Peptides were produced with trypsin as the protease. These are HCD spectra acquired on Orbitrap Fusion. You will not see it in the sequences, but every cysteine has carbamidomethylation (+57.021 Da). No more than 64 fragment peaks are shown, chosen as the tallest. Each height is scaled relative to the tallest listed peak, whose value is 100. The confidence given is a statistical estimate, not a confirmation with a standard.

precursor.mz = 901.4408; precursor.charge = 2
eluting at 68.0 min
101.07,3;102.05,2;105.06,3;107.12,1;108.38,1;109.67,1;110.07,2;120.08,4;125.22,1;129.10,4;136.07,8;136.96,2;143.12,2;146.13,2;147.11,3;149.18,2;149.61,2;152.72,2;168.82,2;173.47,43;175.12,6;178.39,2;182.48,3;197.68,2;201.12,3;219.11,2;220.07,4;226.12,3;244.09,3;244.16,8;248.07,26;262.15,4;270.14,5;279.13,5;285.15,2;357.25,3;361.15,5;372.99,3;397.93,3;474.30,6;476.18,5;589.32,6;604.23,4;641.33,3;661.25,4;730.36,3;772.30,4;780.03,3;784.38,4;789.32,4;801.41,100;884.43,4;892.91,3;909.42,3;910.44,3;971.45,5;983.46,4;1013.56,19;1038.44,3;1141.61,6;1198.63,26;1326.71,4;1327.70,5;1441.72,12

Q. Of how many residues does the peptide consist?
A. 16 residues long.

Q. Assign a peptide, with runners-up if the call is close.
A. SCIDQGQLVPDDVISR (very high)

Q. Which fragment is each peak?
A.
Q immonium 101.07
y1 175.12
internal IS 201.12
a2 220.07
internal DQ 244.09
b2 248.07
y2 262.15
b3 361.15
y4 474.30
b4 476.18
y5 589.32
b6 661.25
y7-17 784.38
b7 789.32
y7 801.41
precursor-17(2+) 892.91
b9-18 983.46
y9 1013.56
y10 1141.61
y11 1198.63
y13 1441.72

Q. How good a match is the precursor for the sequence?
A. With a calculated m/z of 901.4411, the error comes to -0.3 ppm.

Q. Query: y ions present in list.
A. y1, y2, y4, y5, y7, y9, y10, y11 and y13.

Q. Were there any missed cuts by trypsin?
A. No missed sites.

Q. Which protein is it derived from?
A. GTP:AMP phosphotransferase AK3, mitochondrial (AK3, A0ABQ8MBJ5), residues 57 to 72.